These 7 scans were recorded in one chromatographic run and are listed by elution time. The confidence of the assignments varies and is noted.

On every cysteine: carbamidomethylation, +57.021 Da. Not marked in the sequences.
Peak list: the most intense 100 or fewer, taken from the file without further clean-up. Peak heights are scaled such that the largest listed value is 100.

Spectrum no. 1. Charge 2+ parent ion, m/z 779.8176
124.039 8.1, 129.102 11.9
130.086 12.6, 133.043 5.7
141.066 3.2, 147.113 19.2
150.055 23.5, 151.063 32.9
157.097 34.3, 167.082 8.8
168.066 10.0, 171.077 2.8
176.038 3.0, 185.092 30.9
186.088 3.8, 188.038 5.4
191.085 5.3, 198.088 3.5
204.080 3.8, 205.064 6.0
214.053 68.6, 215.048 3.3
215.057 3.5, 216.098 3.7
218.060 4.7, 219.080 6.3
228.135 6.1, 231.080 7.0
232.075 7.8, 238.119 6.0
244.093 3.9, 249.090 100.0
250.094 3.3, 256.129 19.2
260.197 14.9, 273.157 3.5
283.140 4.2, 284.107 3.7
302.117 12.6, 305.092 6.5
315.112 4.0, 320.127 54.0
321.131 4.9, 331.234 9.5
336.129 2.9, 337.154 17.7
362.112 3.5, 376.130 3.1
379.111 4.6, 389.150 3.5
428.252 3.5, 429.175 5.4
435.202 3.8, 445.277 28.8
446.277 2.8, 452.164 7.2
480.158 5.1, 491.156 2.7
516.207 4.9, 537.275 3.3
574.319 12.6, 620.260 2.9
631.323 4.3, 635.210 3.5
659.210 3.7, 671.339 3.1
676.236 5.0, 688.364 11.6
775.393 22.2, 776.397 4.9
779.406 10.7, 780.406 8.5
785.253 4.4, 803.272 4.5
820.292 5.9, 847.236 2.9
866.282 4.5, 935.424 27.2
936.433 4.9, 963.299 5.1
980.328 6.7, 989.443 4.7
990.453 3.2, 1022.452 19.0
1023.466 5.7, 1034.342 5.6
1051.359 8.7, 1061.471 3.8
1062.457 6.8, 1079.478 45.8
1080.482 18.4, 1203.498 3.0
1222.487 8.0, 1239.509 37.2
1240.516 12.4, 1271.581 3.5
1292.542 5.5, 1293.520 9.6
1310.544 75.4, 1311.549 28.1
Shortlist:
* TM(ox)ACGSCSNENALK: 99%
Monoisotopic mass: 1557.6222 Da
Error: -1.0 ppm
What each peak is: 249.090 is b2; 1310.544 is y12; 320.127 is b3; 1079.478 is y10; 1239.509 is y11; 185.092 is b2-CH4SO; 445.277 is y4; 1311.549 is y12 13C; 935.424 is y8; 775.393 is y7; 147.113 is y1; 256.129 is b3-CH4SO; 1022.452 is y9; 1080.482 is y10 13C; 260.197 is y2; 302.117 is b3-H2O; 574.319 is y5; 130.086 is y1-NH3; 1240.516 is y11 13C; 129.102 is y1-H2O; 688.364 is y6; 1293.520 is y12-NH3; 331.234 is y3; 1222.487 is y11-NH3; 232.075 is internal AC; 452.164 is a4; 231.080 is b2-H2O; 1062.457 is y10-NH3; 305.092 is internal CGS; 219.080 is internal M(ox)A; 133.043 is C(cam) immonium; 1292.542 is y12-H2O; 429.175 is internal NENA; 191.085 is internal M(ox)A-CO; 480.158 is b4; 776.397 is y7 13C; 936.433 is y8 13C; 321.131 is b3 13C; 218.060 is internal CG; 379.111 is internal M(ox)AC; 244.093 is internal NE; 186.088 is internal NA; 1061.471 is y10-H2O; 204.080 is internal AC-CO; 216.098 is internal NE-CO; 428.252 is y4-NH3; 362.112 is internal CSN; 250.094 is b2 13C; 376.130 is internal ACGS; 671.339 is y6-NH3; 620.260 is y11^2; 446.277 is y4 13C; 491.156 is internal CSNE

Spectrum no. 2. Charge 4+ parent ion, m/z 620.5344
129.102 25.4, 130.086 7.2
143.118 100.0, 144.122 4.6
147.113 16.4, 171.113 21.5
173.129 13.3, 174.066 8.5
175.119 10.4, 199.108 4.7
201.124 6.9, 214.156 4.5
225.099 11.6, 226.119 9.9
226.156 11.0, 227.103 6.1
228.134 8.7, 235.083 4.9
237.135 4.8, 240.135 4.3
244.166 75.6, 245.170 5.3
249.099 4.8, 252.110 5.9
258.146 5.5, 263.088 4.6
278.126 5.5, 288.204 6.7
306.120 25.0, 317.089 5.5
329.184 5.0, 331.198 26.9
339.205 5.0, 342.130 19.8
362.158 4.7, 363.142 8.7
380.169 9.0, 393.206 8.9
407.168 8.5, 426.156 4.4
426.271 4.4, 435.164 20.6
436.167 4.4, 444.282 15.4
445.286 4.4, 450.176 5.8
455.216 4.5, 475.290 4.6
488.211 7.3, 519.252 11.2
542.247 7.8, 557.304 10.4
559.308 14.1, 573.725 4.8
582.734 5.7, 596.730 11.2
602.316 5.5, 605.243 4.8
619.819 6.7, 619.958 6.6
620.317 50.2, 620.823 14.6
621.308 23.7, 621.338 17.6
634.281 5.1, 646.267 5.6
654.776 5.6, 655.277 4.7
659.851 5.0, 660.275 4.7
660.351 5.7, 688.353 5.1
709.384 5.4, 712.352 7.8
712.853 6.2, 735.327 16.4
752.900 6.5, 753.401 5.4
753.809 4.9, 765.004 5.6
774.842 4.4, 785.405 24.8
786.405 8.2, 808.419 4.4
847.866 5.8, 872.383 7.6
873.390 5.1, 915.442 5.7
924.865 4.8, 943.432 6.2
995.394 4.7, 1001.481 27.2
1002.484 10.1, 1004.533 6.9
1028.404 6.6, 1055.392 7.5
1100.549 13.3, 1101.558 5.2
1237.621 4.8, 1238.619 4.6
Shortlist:
* AVQNHSSETCQHVSEPEDLSPK: 99%
Monoisotopic mass: 2478.1081 Da
Error: +0.1 ppm
What each peak is: 143.118 is a2; 244.166 is y2; 1001.481 is y9; 331.198 is y3; 129.102 is y1-H2O; 785.405 is y7; 171.113 is b2; 342.130 is internal PED; 147.113 is y1; 444.282 is y4; 559.308 is y5; 173.129 is internal LS-CO; 1100.549 is y10; 225.099 is internal HS; 226.156 is y2-H2O; 1002.484 is y9 13C; 380.169 is internal QNH; 393.206 is y7^2; 228.134 is internal VQ; 786.405 is y7 13C; 542.247 is internal PEDLS; 130.086 is y1-NH3; 201.124 is internal LS; 227.103 is internal EP; 252.110 is internal NH; 847.866 is b15^2; 245.170 is y2 13C; 1101.558 is y10 13C; 688.353 is y6; 237.135 is internal HV; 199.108 is internal EP-CO; 144.122 is a2 13C; 455.216 is internal PEDL; 445.286 is y4 13C; 426.271 is y4-H2O; 426.156 is internal CQH

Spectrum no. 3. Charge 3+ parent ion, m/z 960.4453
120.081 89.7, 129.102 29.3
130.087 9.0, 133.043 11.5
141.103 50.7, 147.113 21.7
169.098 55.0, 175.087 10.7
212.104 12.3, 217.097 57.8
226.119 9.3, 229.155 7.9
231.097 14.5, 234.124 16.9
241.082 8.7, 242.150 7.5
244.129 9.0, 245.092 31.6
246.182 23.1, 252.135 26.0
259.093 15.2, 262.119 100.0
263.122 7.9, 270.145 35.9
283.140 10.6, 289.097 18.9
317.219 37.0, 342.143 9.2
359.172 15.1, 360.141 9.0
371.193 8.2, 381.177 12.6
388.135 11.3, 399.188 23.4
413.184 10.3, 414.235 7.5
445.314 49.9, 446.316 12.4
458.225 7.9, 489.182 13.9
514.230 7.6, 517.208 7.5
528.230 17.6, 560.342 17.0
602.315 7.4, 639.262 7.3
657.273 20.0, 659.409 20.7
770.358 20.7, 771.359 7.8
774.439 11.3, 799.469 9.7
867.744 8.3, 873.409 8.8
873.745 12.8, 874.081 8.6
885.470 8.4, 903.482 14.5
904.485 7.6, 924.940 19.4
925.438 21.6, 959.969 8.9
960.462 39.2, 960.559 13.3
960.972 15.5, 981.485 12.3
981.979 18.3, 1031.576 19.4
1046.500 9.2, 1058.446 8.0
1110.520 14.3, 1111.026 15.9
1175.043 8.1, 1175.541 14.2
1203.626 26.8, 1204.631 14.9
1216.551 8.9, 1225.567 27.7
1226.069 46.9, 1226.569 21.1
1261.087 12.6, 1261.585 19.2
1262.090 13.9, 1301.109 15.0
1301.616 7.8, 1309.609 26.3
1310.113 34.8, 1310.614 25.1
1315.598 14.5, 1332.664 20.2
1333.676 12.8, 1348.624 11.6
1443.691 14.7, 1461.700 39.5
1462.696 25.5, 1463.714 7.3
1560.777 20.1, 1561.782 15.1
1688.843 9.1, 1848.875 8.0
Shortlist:
* FNPATEEELCQVEEGDKEDVDKAVK: 99%
Monoisotopic mass: 2878.3178 Da
Error: -1.3 ppm
What each peak is: 262.119 is b2; 120.081 is F immonium; 169.098 is internal PA; 141.103 is internal PA-CO; 445.314 is y4; 1226.069 is y21^2 13C; 1461.700 is y13; 317.219 is y3; 270.145 is internal PAT; 1310.113 is y23^2 13C; 245.092 is b2-NH3; 129.102 is y1-H2O; 1225.567 is y21^2; 1203.626 is y11; 1309.609 is y23^2; 252.135 is internal PAT-H2O; 1462.696 is y13 13C; 1310.614 is y23^2 13C2; 399.188 is internal PATE; 246.182 is y2; 147.113 is y1; 925.438 is y16^2 13C; 1226.569 is y21^2 13C2; 659.409 is y6; 1332.664 is y12; 1560.777 is y14; 657.273 is internal PATEEE; 1031.576 is y9; 924.940 is y16^2; 1261.585 is y22^2 13C; 289.097 is internal CQ; 981.979 is y17^2 13C; 528.230 is internal PATEE; 560.342 is y5; 234.124 is a2; 1111.026 is y19^2 13C; 259.093 is internal EE; 1561.782 is y14 13C; 359.172 is b3; 1301.109 is y23-NH3^2; 1204.631 is y11 13C; 1443.691 is y13-H2O; 231.097 is internal TE; 903.482 is y8; 1110.520 is y19^2; 1175.541 is y20^2 13C; 1262.090 is y22^2 13C2; 489.182 is internal TEEE; 873.745 is y23^3 13C; 1333.676 is y12 13C; 1261.087 is y22^2; 446.316 is y4 13C; 212.104 is internal NP; 981.485 is y17^2; 133.043 is C(cam) immonium; 388.135 is internal EEE; 774.439 is y7; 283.140 is internal NPA; 413.184 is b4-NH3; 342.143 is b3-NH3; 1688.843 is y15; 244.129 is internal DK; 130.087 is y1-NH3; 360.141 is internal TEE; 1216.551 is y21-H2O^2; 873.409 is y23^3; 241.082 is internal EE-H2O; 874.081 is y23^3 13C2; 885.470 is y8-H2O; 1175.043 is y20^2; 1848.875 is y16; 229.155 is y2-NH3; 263.122 is b2 13C; 458.225 is internal DVDK; 1301.616 is y23-NH3^2 13C; 904.485 is y8 13C; 514.230 is b5-NH3; 517.208 is internal CQVE; 414.235 is internal VDKA; 602.315 is y11^2

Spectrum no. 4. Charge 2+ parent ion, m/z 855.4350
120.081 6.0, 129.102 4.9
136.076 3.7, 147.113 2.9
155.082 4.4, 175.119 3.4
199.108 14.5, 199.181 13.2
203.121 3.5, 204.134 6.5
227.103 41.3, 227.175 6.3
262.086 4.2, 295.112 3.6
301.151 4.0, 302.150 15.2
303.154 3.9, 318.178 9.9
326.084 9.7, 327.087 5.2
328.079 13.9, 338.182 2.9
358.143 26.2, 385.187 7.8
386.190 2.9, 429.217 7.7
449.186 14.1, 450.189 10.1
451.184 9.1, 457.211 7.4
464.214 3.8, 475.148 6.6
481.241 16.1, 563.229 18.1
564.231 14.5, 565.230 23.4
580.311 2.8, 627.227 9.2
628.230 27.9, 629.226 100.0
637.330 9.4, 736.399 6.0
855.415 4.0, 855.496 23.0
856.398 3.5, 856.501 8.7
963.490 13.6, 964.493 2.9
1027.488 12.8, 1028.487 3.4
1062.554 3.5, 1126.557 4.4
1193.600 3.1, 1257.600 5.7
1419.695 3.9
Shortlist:
* ILPEMVGSM(ox)VGVYNGK: 99%
Monoisotopic mass: 1708.8528 Da
Error: +1.5 ppm
What each peak is: 358.143 is internal PEM; 481.241 is y4; 963.490 is y10-CH4SO; 199.181 is a2; 1027.488 is y10; 318.178 is y3; 637.330 is y6; 457.211 is internal PEMV; 204.134 is y2; 227.175 is b2; 736.399 is y7; 1257.600 is y12; 129.102 is y1-H2O; 1126.557 is y11; 301.151 is y3-NH3; 1419.695 is y14-CH4SO; 464.214 is y4-NH3; 136.076 is Y immonium; 1062.554 is y11-CH4SO; 1028.487 is y10 13C; 1193.600 is y12-CH4SO; 964.493 is y10-CH4SO 13C; 147.113 is y1; 580.311 is y5

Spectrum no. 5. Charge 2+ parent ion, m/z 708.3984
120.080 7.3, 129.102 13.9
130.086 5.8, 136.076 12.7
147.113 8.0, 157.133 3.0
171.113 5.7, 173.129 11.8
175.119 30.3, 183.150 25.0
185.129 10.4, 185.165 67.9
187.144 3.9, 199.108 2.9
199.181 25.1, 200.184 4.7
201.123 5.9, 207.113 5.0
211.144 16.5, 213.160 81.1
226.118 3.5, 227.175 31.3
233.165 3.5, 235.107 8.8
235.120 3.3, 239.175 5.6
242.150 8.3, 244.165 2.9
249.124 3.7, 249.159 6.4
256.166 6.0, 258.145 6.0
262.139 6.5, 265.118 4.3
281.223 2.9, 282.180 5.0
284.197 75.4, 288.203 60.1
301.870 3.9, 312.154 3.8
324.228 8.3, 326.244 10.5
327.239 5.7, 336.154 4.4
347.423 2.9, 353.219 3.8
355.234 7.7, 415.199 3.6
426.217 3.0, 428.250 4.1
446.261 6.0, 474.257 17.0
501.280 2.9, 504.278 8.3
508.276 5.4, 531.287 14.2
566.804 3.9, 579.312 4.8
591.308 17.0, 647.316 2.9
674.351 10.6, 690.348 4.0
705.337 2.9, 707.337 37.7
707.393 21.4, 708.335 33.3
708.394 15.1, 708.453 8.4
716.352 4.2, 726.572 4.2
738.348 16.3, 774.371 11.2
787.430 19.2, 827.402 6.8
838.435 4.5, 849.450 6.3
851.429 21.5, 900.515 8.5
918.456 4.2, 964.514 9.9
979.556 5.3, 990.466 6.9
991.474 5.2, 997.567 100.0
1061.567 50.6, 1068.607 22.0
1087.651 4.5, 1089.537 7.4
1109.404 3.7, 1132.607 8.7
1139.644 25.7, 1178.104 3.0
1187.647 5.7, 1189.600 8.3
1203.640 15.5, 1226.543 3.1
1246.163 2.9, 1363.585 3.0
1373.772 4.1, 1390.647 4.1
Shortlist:
* VLAAPLLM(ox)STDLR: 99%
Monoisotopic mass: 1414.7854 Da
Error: -2.2 ppm
What each peak is: 997.567 is y9-CH4SO; 213.160 is b2; 284.197 is b3; 185.165 is a2; 288.203 is y2; 1061.567 is y9; 227.175 is internal LL; 175.119 is y1; 1139.644 is y11-CH4SO; 199.181 is internal LL-CO; 183.150 is internal PL-CO; 1068.607 is y10-CH4SO; 851.429 is y7; 787.430 is y7-CH4SO; 591.308 is y5; 211.144 is internal PL; 738.348 is y6; 1203.640 is y11; 531.287 is y9^2; 674.351 is y6-CH4SO; 185.129 is internal LA; 964.514 is y8; 1132.607 is y10; 900.515 is y8-CH4SO; 324.228 is internal PLL; 504.278 is y4; 355.234 is b4; 256.166 is internal LAA; 327.239 is a4; 282.180 is internal APL; 200.184 is internal LL-CO 13C; 566.804 is y10^2; 353.219 is internal LAAP; 157.133 is internal LA-CO; 426.217 is y7^2

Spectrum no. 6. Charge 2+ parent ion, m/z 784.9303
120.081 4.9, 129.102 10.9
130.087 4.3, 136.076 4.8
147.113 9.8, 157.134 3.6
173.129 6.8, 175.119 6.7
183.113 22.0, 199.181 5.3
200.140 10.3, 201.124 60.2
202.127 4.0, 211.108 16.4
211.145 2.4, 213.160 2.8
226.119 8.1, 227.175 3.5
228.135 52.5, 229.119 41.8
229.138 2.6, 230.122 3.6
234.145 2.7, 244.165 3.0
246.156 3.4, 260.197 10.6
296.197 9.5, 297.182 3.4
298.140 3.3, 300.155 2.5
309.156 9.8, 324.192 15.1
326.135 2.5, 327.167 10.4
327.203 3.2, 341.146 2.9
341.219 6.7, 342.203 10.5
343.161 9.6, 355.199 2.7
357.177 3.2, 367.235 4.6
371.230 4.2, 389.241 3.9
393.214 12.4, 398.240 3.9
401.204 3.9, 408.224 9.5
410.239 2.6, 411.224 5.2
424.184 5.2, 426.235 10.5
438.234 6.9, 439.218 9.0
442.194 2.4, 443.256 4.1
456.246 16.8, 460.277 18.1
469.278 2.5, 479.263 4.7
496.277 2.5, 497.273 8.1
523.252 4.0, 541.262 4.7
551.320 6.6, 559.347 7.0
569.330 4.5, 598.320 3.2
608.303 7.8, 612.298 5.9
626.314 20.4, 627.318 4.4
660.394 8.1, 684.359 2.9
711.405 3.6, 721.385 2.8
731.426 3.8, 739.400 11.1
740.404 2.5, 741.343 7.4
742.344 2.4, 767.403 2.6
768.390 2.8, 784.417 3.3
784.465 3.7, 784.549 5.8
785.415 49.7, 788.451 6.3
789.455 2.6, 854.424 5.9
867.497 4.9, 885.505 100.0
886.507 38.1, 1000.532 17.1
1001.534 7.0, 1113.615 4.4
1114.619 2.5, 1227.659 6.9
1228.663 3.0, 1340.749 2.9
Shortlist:
* EVLNLDPGATVAEIK: 99%
Monoisotopic mass: 1567.8457 Da
Error: +0.2 ppm
What each peak is: 885.505 is y9; 201.124 is a2; 228.135 is internal LN; 229.119 is b2; 886.507 is y9 13C; 460.277 is y4; 1000.532 is y10; 456.246 is b4; 211.108 is b2-H2O; 324.192 is b3-H2O; 129.102 is y1-H2O; 260.197 is y2; 342.203 is b3; 426.235 is internal PGATV; 327.167 is internal PGAT; 200.140 is internal LN-CO; 147.113 is y1; 343.161 is internal NLD; 439.218 is b4-NH3; 226.119 is internal PGA; 497.273 is internal PGATVA; 660.394 is y6; 559.347 is y5; 1001.534 is y10 13C; 1227.659 is y12; 438.234 is b4-H2O; 341.219 is internal LNL; 551.320 is b5-H2O; 788.451 is y8; 867.497 is y9-H2O; 569.330 is b5; 1113.615 is y11; 130.087 is y1-NH3; 371.230 is y3-H2O; 443.256 is y9^2; 202.127 is a2 13C; 401.204 is internal TVAE; 389.241 is y3; 731.426 is y7; 230.122 is b2 13C; 711.405 is y14-H2O^2; 327.203 is internal VLN; 1228.663 is y12 13C; 684.359 is b6; 1340.749 is y13; 341.146 is internal DPGA; 213.160 is internal VL; 789.455 is y8 13C; 229.138 is internal LN 13C; 300.155 is internal VAE; 1114.619 is y11 13C

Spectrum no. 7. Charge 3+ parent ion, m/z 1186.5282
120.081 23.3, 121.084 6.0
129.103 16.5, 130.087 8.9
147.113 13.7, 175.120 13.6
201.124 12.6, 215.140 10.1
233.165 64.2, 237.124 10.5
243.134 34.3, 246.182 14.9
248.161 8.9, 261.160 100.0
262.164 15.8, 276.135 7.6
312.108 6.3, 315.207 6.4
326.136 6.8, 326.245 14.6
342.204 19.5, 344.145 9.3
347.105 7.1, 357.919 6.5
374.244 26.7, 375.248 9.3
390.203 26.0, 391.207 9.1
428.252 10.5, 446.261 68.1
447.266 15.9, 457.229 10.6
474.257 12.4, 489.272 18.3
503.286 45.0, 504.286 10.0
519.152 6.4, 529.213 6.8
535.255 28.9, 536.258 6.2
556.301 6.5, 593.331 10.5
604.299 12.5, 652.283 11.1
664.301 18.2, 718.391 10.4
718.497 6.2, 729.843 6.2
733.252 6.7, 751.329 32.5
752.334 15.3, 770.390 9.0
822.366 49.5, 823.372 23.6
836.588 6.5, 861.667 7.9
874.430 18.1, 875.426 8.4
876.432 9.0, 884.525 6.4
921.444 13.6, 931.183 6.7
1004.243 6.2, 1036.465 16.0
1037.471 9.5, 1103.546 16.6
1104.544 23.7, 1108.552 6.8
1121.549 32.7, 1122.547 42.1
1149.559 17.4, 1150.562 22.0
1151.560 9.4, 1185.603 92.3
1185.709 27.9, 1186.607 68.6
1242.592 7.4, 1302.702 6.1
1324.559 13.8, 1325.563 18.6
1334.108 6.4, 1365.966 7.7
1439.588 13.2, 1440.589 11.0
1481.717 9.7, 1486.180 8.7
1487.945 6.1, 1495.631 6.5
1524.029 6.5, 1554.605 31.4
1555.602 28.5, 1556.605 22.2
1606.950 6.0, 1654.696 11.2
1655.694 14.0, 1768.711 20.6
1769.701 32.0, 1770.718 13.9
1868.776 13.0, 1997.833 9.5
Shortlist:
* (carb)-HSLSEKYSNVIFLEVDVDDCQDVASECEVK: 75%
* HSLSEK(carb)YSNVIFLEVDVDDCQDVASECEVK: 10%
What each peak is under the best match: 822.366 is y7; 503.286 is internal IFLE; 751.329 is y6; 1769.701 is y15 13C; 1554.605 is y13; 535.255 is y4; 1555.602 is y13 13C; 374.244 is internal IFL; 390.203 is internal FLE; 823.372 is y7 13C; 120.081 is F immonium; 1556.605 is y13 13C2; 1768.711 is y15; 342.204 is internal LEV; 1325.563 is y11 13C; 489.272 is internal FLEV; 664.301 is y5; 129.103 is y1-H2O; 1036.465 is y9; 752.334 is y6 13C; 246.182 is y2; 1770.718 is y15 13C2; 1324.559 is y11; 147.113 is y1; 921.444 is y8; 1439.588 is y12; 1440.589 is y12 13C; 457.229 is internal LEVD; 504.286 is internal IFLE 13C; 1037.471 is y9 13C; 375.248 is internal IFL 13C; 344.145 is internal EVD; 391.207 is internal FLE 13C; 130.087 is y1-NH3; 326.136 is internal EVD-H2O; 519.152 is internal DDCQ; 536.258 is y4 13C; 121.084 is F immonium 13C

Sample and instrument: In terms of species, the sample is from Homo sapiens. Recorded for this sample: clinical group: histologically normal; time: fetal; material: liver; extract: basic reversed-phase peptide fractionation; method: basic reversed-phase fractionation, LTQ Orbitrap Elite; fraction: 04. Ion dissociation was performed by HCD.